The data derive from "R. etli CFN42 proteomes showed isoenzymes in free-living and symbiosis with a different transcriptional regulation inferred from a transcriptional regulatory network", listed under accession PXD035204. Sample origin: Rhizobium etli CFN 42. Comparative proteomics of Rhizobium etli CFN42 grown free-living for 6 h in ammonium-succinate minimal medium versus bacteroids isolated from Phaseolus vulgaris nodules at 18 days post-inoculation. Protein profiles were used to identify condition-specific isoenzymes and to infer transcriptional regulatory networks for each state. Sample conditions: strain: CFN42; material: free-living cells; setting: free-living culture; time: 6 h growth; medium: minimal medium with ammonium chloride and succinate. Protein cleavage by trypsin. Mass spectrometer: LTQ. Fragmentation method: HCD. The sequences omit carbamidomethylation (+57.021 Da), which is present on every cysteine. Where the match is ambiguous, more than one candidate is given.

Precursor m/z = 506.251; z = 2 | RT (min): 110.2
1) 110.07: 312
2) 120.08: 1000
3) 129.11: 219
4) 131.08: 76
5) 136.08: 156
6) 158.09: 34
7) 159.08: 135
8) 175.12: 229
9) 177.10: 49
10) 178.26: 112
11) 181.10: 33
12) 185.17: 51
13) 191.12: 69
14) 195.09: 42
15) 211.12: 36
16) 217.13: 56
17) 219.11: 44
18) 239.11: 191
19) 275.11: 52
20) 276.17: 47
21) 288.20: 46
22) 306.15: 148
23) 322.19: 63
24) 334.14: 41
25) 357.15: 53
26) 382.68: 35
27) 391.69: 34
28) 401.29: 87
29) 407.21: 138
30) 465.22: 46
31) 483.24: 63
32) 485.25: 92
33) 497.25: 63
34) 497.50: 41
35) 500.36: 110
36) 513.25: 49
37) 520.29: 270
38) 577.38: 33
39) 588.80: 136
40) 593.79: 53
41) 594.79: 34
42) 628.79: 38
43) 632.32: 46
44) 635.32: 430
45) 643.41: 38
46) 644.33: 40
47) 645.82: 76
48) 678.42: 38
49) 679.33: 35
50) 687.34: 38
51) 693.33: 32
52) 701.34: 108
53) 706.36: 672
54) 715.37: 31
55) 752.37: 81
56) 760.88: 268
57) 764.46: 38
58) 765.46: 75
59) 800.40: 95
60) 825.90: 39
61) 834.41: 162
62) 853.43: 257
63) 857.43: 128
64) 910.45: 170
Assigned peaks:
175.12: y(1) +R
276.17: y(2) +T
407.21: y(3) +M
520.29: y(4) +L
635.32: y(5) +D
706.36: y(6) +A
853.43: y(7) +F
910.45: y(8) +G
159.08: b(2) +TG
306.15: b(3) +F
158.09: y(1)-17
131.08: a(2)
497.25: precursor-18^2
191.12: internal FA-28
219.11: internal FA
334.14: internal FAD
120.08: immonium F
Shortlist: {"TGFADLMTR": "99%"}
Molecular formula: C43H70N12O14S; Backbone bonds with an ion: 8 of 8; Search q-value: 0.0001; Precursor neutral mass: 1010.487 Da; Stretches of unproven order: none